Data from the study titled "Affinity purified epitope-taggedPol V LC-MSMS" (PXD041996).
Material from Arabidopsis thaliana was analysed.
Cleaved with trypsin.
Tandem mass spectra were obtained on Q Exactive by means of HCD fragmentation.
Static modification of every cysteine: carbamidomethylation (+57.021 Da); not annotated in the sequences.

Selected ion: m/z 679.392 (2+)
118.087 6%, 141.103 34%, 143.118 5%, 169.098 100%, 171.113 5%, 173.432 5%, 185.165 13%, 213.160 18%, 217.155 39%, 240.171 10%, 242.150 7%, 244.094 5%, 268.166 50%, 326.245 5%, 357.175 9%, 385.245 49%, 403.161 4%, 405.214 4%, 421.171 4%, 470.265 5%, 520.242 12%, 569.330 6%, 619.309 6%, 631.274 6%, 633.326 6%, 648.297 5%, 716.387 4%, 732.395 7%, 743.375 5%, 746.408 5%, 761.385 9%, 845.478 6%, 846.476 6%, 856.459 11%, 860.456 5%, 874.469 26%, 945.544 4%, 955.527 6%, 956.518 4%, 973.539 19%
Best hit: VLLQDFTGVPAVV - 99%
PTMs: none
Formula: C64H104N14O18
Calculated mass: 1356.7653 Da
Intensity explained: 53%
Measured neutral mass: 1356.769 Da
Termini: one end was not made by the enzyme
Annotated peaks: y1+ (118.087); y2+ (217.155); y4+ (385.245); b2+ (213.160); b3+ (326.245); b5+ (569.330); b8+ (874.469); b9+ (973.539); b8-H2O+ (856.459); b9-H2O+ (955.527); b9-NH3+ (956.518); a2+ (185.165); a8+ (846.476); a9+ (945.544); int VPA (268.166); int LQD (357.175); int FTGV (405.214); int DFTG (421.171); int LLQD (470.265)